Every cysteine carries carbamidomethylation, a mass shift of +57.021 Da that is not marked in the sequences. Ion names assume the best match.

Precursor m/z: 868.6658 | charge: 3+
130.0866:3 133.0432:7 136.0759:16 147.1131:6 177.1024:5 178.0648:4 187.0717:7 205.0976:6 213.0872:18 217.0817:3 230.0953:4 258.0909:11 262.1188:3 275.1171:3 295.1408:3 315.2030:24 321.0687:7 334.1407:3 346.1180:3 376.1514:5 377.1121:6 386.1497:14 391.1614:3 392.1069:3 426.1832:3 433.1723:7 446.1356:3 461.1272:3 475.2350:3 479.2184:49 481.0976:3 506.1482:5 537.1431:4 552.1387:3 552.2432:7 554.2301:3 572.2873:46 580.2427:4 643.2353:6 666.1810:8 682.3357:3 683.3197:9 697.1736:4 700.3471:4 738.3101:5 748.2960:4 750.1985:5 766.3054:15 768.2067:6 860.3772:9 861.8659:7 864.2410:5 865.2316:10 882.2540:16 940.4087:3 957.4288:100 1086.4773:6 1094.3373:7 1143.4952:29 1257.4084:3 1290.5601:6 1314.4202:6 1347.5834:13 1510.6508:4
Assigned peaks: y1 147.1131 | y3 315.2030 | y4 475.2350 | y5 572.2873 | y6 700.3471 | y7 860.3772 | y8 957.4288 | y8(2+) 479.2184 | y9 1086.4773 | y10 1143.4952 | y11 1290.5601 | y12 1347.5834 | y13 1510.6508 | y15(2+) 861.8659 | b2 217.0817 | b3 377.1121 | b4 537.1431 | b5 697.1736 | b6 768.2067 | b7 882.2540 | b9 1094.3373 | b10 1257.4084 | b11 1314.4202 | y1-NH3 130.0866 | y6-NH3 683.3197 | y8-NH3 940.4087 | b6-H2O 750.1985 | b7-H2O 864.2410 | b7-NH3 865.2316 | int. GF-CO 177.1024 | int. GE 187.0717 | int. GF 205.0976 | int. PD 213.0872 | int. PC-CO 230.0953 | int. PC 258.0909 | int. GFG 262.1188 | int. CC 321.0687 | int. FGE 334.1407 | int. CAN 346.1180 | int. PDY 376.1514 | int. PCQ 386.1497 | int. GFGE 391.1614 | int. CCA 392.1069 | int. PCPA 426.1832 | int. PDYG 433.1723 | int. CCC 481.0976 | int. CCAN 506.1482 | int. CCCA 552.1387 | int. PDYGF 580.2427 | int. PCQPC 643.2353 | immonium C(cam) 133.0432 | immonium Y 136.0759
Candidate: SECCCANPDYGFGEPCQPCPAK
Reliability: near certain, 99%
Modified residues: only the fixed ones
Elemental formula: C105H154N30O38S5
Calculated mass: 2602.9644 Da
Intensity explained: 90%
Bond coverage: 18 of 21
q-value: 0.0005
Protein's organism: Homo sapiens

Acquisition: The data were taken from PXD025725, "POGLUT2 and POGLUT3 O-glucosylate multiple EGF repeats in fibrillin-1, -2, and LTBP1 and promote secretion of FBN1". The sample is from Homo sapiens. The sample: strain: HEK293T; material: recombinant protein purified from conditioned medium; genotype: wild type; protein: FBN2 N-terminal fragment. Proteolysis was carried out with trypsin. Instrument used: Q Exactive. Fragmentation used: HCD.